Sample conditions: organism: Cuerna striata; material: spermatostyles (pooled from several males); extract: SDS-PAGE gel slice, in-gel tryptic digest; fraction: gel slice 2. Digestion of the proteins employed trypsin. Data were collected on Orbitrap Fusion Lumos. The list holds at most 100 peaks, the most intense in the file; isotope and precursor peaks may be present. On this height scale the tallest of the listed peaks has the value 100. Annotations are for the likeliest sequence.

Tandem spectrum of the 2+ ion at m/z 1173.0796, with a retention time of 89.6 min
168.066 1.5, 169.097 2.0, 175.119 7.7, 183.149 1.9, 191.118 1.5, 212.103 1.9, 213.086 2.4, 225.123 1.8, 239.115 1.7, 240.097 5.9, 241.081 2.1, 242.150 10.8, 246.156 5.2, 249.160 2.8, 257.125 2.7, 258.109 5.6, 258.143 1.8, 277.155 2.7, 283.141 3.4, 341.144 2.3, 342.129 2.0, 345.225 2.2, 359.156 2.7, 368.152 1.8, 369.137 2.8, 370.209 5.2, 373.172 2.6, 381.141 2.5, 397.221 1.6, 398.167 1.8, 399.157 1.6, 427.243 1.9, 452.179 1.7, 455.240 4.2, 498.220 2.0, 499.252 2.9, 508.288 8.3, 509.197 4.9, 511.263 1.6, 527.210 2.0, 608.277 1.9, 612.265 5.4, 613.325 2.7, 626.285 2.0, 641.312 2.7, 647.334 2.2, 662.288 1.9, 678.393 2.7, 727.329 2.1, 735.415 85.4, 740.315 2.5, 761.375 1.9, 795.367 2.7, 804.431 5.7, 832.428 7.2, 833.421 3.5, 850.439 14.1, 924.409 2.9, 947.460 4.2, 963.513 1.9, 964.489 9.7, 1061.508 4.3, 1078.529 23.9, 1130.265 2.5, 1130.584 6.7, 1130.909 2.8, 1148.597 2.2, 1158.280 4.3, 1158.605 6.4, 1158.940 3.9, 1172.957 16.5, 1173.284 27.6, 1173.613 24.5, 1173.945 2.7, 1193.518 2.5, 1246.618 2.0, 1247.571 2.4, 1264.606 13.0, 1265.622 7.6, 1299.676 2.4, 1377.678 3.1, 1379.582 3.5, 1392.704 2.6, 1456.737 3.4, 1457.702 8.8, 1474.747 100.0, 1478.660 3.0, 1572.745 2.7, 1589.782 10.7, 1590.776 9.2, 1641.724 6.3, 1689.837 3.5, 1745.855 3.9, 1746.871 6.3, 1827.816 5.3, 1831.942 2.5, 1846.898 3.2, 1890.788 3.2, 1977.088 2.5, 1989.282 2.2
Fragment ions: y1 +R = 175.119, y2 +A = 246.156, y3 +V = 345.225, y4 +Y = 508.288, y6 +GI = 678.393, y7 +G = 735.415, y8 +N(deam) = 850.439, y9 +N = 964.489, y10 +N = 1078.529, y11 +W = 1264.606, y12 +L = 1377.678, y13 +P = 1474.747, y14 +D = 1589.782, y16 +GV = 1745.855, y17 +T = 1846.898, b2 +IQ = 242.150, b3 +Q = 370.209, b4 +E = 499.252, y8-NH3 = 833.421, y9-NH3 = 947.460, y10-NH3 = 1061.508, y11-NH3 = 1247.571, y13-NH3 = 1457.702, y14-NH3 = 1572.745, b2-NH3 = 225.123, int. DP = 213.086, int. QE-H2O = 240.097, int. IY-CO = 249.160, int. QQ = 257.125, int. QE = 258.109, int. TGV = 258.143, int. IY = 277.155, int. QET-H2O = 341.144, int. QET = 359.156, int. TGVD = 373.172, int. PLW = 397.221, int. PLWN = 511.263, y14 13C = 1590.776, y16 13C = 1746.871
Candidate: IQQETGVDPLWNNN(deam)GGIYVAR
Confidence: 0.99
Modified residues: deamidation on N14
Chemical formula: C103H157N29O34
Mass error: -0.1 ppm
Intensity explained: 62%
Cleavages seen: 17 of 20
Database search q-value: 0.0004
Order not shown by the fragments: I1-Q2, G6-V7, G16-I17